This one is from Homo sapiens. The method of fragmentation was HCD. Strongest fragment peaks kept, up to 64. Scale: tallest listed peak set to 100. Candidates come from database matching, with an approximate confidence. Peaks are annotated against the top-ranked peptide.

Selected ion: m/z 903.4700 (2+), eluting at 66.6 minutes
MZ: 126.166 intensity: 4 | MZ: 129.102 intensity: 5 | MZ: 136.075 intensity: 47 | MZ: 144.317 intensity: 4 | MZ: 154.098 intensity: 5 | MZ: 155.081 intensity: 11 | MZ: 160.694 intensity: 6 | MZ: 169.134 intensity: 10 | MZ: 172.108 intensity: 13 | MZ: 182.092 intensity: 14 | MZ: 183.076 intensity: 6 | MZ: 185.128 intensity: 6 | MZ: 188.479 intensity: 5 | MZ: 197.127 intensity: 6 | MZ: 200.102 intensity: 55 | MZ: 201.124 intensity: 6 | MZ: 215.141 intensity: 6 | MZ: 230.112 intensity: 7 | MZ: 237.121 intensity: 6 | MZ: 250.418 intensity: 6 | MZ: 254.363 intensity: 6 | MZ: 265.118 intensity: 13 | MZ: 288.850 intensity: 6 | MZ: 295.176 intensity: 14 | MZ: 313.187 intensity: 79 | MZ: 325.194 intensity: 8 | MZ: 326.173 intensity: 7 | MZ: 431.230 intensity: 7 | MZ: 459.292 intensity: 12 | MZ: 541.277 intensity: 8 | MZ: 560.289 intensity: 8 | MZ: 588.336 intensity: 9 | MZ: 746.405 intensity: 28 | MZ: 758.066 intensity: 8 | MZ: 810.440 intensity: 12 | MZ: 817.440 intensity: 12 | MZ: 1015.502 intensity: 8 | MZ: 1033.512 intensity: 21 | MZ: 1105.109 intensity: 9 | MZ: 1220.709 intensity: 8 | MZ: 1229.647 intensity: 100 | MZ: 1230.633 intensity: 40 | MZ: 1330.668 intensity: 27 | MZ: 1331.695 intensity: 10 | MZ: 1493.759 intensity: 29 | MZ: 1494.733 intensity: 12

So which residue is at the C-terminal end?
K = lysine.

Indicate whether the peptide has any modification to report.
Nope.

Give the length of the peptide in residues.
It has 17 residues.

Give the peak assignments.
459.292 (y4), 588.336 (y5), 746.405 (y7), 817.440 (y8), 1033.512 (y10), 1229.647 (y12), 1330.668 (y13), 1493.759 (y14), 200.102 (b2), 313.187 (b3), 129.102 (y1-H2O), 1015.502 (y10-H2O), 182.092 (b2-H2O), 183.076 (b2-NH3), 295.176 (b3-H2O), 172.108 (a2), 169.134 (int. PV-CO), 185.128 (int. AI), 197.127 (int. PV), 230.112 (int. AGT), 237.121 (int. YT-CO), 265.118 (int. YT), 326.173 (int. PVE), 136.075 (immonium Y)

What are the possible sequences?
  QAIYTPVESAGTEAQIK	99%

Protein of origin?
Symplekin (SYMPK, Q92797), residues 431 to 447.